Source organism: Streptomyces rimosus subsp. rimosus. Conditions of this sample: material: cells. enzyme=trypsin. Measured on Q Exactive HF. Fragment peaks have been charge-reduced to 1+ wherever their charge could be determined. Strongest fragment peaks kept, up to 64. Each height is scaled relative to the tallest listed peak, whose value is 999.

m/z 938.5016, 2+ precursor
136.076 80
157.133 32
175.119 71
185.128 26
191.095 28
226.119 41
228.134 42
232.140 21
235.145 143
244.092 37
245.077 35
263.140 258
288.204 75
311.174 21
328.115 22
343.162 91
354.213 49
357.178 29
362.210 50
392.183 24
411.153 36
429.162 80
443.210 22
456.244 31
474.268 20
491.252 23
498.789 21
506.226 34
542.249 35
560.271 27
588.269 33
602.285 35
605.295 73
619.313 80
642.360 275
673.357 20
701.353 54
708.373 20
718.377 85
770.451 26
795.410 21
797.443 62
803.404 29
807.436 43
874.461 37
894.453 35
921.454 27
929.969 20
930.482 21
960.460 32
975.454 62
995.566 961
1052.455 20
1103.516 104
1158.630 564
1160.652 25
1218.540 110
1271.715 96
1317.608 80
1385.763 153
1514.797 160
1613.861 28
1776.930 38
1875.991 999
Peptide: VYVENIYPQKPAGELR
Conf.: confident, 99%
Molecular formula: C86H134N22O25; Calculated mass: 1874.9890 Da; Share of listed intensity explained: 79%; Bonds covered: 12 of 15; From protein: DUF262 domain-containing protein (SRIMR7_12685, A0ABY3YZ59); Residues: 482-497; Taxon: Streptomyces rimosus; Order not fixed by the main ion series: P8-Q9, P11-A12, G13-E14
Assigned peaks:
- 175.119: y_1
- 288.204: y_2
- 474.268: y_4
- 642.360: y_6
- 770.451: y_7
- 995.566: y_9
- 1158.630: y_10
- 1271.715: y_11
- 1385.763: y_12
- 1514.797: y_13
- 1613.861: y_14
- 807.436: y_14^2+
- 1776.930: y_15
- 263.140: b_2
- 362.210: b_3
- 491.252: b_4
- 605.295: b_5
- 718.377: b_6
- 588.269: b_5-17
- 701.353: b_6-17
- 235.145: a_2
- 1875.991: precursor
- 226.119: int PQ
- 228.134: int NI
- 244.092: int EN
- 343.162: int VEN
- 354.213: int PQK
- 357.178: int ENI
- 392.183: int YVE
- 456.244: int VENI
- 506.226: int YVEN
- 136.076: imm(Y)